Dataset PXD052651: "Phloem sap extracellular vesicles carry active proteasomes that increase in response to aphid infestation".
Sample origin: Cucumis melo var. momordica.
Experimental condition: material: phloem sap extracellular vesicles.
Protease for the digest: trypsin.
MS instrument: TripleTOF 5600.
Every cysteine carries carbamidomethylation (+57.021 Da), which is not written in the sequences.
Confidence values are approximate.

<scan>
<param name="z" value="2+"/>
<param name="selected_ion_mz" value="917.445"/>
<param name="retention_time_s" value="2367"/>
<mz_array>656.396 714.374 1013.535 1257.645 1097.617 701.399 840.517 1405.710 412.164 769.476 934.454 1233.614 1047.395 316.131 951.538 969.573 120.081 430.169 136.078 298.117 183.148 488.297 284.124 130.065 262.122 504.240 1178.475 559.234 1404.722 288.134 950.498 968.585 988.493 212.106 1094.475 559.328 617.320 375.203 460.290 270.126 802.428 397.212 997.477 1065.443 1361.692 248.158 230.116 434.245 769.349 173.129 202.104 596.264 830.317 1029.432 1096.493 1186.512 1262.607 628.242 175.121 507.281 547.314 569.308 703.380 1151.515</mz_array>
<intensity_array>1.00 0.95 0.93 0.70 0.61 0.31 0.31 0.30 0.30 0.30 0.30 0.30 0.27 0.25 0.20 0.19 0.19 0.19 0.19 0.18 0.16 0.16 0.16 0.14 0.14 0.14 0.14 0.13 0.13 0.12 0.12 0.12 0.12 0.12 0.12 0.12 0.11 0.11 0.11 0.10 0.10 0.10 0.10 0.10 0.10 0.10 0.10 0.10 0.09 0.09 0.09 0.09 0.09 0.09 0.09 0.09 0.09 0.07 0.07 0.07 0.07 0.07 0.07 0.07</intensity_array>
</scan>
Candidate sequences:
* EWNFCEQALPADLIK	99%
Mods: only the fixed ones
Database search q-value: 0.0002
Neutral mass: 1832.875 Da
Assigned peaks: 120.08 [imm F] | 284.12 [int. PAD] | 288.13 [a2] | 298.12 [b2-H2O] | 316.13 [b2] | 412.16 [b3-H2O] | 430.17 [b3] | 559.23 [b4-H2O] | 656.40 [y6] | 769.48 [y7] | 840.52 [y8] | 951.54 [y9-NH3] | 968.59 [y9] | 1047.40 [b8-H2O] | 1097.62 [y10] | 1178.48 [b9] | 1257.65 [y11] | 1404.72 [y12]